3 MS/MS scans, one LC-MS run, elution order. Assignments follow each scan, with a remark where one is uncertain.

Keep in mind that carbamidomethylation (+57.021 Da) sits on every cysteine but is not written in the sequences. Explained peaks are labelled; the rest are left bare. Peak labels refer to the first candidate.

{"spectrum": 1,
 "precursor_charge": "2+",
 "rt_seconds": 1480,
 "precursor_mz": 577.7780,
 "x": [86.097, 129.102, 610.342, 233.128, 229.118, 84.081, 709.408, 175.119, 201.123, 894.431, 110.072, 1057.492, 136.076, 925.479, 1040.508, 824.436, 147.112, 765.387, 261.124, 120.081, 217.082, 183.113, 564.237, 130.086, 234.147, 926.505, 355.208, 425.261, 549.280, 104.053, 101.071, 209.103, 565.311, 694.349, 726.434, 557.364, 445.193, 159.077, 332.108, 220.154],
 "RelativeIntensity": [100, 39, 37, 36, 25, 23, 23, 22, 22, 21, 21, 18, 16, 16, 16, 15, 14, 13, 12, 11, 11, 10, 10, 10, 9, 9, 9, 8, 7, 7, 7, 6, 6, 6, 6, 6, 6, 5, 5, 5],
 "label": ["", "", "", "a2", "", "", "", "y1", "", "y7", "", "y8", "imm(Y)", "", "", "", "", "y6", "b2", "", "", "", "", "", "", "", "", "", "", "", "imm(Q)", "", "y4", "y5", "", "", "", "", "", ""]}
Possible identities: {"PYEAEVYQR": "almost certain"}

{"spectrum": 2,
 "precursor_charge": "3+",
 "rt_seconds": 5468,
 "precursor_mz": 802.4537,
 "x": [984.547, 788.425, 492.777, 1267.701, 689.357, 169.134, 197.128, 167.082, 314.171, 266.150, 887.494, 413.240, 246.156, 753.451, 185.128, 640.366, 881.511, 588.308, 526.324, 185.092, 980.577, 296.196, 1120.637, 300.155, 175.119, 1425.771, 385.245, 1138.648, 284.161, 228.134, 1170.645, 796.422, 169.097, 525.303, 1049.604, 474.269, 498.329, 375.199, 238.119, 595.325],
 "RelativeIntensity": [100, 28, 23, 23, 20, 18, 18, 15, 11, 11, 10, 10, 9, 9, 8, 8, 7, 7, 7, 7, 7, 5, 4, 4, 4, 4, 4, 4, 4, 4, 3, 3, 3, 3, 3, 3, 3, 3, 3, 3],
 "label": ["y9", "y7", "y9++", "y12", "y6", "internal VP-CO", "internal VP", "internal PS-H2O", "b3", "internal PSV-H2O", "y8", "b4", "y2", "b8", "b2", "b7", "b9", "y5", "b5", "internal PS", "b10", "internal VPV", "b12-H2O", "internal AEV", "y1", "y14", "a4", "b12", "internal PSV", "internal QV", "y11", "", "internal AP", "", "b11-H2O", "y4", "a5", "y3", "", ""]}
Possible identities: {"LAEVLGGIQVSAPSVPVVTNVEAR": "almost certain"}

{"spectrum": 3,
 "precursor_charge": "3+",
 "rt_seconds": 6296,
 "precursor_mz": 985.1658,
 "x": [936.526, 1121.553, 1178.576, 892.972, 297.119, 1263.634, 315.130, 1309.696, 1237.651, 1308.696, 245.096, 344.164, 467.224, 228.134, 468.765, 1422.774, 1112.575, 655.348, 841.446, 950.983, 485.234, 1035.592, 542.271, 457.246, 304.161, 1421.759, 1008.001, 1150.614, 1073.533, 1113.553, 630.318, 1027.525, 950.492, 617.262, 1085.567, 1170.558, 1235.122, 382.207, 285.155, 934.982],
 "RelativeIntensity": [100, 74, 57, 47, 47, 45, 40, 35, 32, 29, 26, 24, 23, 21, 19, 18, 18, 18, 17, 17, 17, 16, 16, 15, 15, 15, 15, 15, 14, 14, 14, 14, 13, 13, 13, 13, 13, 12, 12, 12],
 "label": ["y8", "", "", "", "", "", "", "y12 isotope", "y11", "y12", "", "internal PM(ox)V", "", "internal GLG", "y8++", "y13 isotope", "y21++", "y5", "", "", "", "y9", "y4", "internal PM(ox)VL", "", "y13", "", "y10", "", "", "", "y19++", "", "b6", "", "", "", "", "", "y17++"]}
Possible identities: {"DASPM(ox)VLGLGQGQN(deam)FLASDVPALLEHTR": "more likely than not", "DASPM(ox)VLGLGQGQ(deam)NFLASDVPALLEHTR": "less likely", "EANLGINPMNDGEMIRLPFPPLTEER": "less likely"}

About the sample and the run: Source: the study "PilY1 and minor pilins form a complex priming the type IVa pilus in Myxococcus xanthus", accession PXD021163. Origin (species): Myxococcus xanthus DK 1622. Sample details: strain: DK1622 derivative. Proteins were cut into peptides with trypsin. The measurements were made on Q Exactive.